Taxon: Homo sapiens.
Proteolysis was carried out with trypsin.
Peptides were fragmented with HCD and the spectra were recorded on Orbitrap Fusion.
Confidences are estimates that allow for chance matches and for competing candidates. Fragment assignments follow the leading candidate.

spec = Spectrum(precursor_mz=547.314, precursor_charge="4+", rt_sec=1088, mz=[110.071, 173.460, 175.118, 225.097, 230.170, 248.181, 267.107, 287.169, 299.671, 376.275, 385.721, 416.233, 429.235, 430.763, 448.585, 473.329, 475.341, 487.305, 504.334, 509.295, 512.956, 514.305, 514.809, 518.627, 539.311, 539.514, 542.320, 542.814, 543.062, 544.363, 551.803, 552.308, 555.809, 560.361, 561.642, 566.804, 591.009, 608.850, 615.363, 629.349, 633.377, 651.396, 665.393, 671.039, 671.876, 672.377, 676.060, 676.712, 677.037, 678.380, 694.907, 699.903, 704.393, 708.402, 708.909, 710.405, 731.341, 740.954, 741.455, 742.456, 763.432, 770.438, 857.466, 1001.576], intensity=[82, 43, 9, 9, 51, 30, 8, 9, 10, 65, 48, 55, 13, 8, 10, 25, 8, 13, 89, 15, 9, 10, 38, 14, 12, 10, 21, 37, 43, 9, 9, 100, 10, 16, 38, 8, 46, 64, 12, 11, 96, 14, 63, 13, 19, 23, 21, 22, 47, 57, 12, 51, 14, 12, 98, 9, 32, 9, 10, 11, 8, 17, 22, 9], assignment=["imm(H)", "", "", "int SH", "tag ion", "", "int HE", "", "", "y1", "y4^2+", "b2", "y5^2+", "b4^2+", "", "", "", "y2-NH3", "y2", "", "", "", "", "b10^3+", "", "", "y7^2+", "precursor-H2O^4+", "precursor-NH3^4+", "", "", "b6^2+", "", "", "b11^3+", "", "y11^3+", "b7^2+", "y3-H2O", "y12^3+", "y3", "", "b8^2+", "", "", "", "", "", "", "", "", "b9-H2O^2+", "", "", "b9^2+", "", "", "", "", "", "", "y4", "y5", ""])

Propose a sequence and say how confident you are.
[+229.1629]-ADSK[+229.1629]QDLLSHEQK[+229.1629] (99%)

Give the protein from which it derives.
Semenogelin-2 (SEMG2, Q02383), residues 531 to 543.

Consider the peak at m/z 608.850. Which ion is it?
The ion observed at m/z 608.850 is b7^2+. It represents the first 7 residues (ADSKQDL), charge 2+.

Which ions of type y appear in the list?
y1, y2, y3, y4, y5, y7, y11 and y12.

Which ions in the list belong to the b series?
b2, b4, b6, b7, b8, b9, b10 and b11.